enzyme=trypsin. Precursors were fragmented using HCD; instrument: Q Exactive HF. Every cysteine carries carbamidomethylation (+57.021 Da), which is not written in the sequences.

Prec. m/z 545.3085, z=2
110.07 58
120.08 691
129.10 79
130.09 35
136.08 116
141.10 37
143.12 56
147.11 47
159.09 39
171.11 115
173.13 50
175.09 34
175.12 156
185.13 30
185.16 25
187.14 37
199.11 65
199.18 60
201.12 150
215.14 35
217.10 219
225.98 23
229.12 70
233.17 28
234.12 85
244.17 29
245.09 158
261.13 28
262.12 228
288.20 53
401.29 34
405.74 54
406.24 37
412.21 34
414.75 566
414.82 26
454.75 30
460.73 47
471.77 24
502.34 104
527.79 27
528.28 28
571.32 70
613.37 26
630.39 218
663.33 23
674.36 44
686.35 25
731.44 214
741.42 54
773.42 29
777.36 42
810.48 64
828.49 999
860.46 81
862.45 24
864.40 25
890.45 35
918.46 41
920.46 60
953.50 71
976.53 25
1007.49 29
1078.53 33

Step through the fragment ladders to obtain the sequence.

The precursor appears at m/z 545.3085 with charge 2+; its neutral mass is 1088.602 Da.

In the y series, reading runs from the C-terminus and begins at water plus a proton (19.018):
y1 175.12: +156.10 = R
y2 288.20: +113.08 = L/I
y3 401.29: +113.09 = L/I
y4 502.34: +101.05 = T
y5 630.39: +128.05 = Q
y6 731.44: +101.05 = T
y7 828.49: +97.05 = P
Interval from the last y ion to the full peptide (MH+): 261.12 = perhaps F + N (order unknown)

What the steps support is <261.12>PTQTLLR; they leave the rest open. L is written for L/I.

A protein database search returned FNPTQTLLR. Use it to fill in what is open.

FN weighs 261.111, for the gap of 261.12.
Its calculated mass is 1088.598 Da, and the precursor gives 1088.602.

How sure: very high
Annotated peaks: 120.08 (imm F), 171.11 (internal PT-CO), 175.12 (y1), 187.14 (internal TL-CO), 199.11 (internal PT), 215.14 (internal TL), 234.12 (a2), 245.09 (b2-NH3), 262.12 (b2), 288.20 (y2), 401.29 (y3), 405.74 (y7-H2O²⁺), 406.24 (y7-NH3²⁺), 414.75 (y7²⁺), 471.77 (y8²⁺), 502.34 (y4), 613.37 (y5-NH3), 630.39 (y5), 731.44 (y6), 810.48 (y7-H2O), 828.49 (y7)
Looks chimeric with: VETLLASPHDPLADR (3+), giving 229.12 (b2), 571.32 (y5), 686.35 (y6), 920.46 (y8), 1007.49 (y9), 1078.53 (y10)